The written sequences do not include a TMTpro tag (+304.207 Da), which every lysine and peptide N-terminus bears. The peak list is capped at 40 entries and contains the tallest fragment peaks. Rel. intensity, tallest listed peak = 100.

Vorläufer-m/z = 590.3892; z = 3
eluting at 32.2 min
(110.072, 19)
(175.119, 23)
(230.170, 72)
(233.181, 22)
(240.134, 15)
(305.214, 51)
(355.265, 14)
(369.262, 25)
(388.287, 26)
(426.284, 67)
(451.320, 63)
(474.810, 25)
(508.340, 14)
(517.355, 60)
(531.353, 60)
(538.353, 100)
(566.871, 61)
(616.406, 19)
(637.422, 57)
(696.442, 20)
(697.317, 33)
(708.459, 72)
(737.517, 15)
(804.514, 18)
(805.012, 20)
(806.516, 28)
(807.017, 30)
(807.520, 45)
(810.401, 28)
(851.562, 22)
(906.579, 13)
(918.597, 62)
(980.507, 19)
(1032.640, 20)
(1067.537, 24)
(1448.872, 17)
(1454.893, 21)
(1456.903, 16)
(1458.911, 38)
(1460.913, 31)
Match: KNPLAVSK
Est. probability: 99%
Modified residues: only the fixed ones
Elemental formula: C62[13C]21H144N14[15N]6O20
Calculated monoisotopic mass: 1768.1392 Da
Precursor error: +3.7 ppm
Explained intensity: 53%
Cleavages seen: 7 of 7
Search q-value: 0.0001
Source protein: 2-Hydroxyacid oxidase 1 (Hao1, Q9WU19)
Species: Mus musculus
Neutral mass: 1768.146 Da
Fragment annotation: 538.353 is y(2) | 708.459 is y(4) | 426.284 is b(2)²⁺ | 451.320 is y(1) | 918.597 is y(6) | 566.871 is b(5)²⁺ | 531.353 is b(4)²⁺ | 637.422 is y(3) | 305.214 is cleaved tag | 474.810 is b(3)²⁺ | 369.262 is b(1)²⁺ | 851.562 is b(2) | 1032.640 is y(7) | 616.406 is b(6)²⁺ | 804.514 is y(5)-NH3 | 737.517 is b(1)

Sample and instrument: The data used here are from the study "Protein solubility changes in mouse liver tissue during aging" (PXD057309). This one is from Mus musculus. Sample details: run type: fraction series; material: liver; fraction: 15. The protein sample was treated with trypsin for digestion. Run on Orbitrap Exploris 480, fragmented with HCD.